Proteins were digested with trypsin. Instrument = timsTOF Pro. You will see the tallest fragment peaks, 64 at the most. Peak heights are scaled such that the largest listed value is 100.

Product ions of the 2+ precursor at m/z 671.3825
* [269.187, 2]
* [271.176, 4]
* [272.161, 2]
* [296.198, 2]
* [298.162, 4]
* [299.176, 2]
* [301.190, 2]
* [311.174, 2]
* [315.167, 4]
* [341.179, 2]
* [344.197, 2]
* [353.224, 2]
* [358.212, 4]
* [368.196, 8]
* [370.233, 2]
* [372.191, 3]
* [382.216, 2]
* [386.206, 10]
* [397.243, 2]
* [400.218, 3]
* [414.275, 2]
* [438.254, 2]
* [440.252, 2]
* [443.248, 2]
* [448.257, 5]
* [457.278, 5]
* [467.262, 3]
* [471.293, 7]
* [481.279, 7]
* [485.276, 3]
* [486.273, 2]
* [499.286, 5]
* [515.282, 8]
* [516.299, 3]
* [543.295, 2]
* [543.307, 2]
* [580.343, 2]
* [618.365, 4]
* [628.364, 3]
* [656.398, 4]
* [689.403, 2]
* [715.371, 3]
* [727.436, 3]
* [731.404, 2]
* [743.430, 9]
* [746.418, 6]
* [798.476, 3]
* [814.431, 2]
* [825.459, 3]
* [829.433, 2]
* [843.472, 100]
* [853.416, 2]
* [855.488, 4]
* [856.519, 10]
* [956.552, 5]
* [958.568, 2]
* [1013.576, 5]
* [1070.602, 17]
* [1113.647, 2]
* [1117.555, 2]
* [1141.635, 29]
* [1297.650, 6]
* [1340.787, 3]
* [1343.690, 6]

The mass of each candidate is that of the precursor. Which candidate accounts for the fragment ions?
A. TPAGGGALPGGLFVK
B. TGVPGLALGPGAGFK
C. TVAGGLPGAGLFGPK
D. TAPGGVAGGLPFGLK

Result: C, TVAGGLPGAGLFGPK.

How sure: 0.99
Fragment assignments:
272.161	b3
301.190	y3
311.174	b4-H2O
358.212	a5
368.196	b5-H2O
386.206	b5
448.257	y4
471.293	a6
481.279	b6-H2O
499.286	b6
543.295	internal PGAGLF
618.365	y6
689.403	y7
746.418	y8
843.472	y9
956.552	y10
1013.576	y11
1070.602	y12
1141.635	y13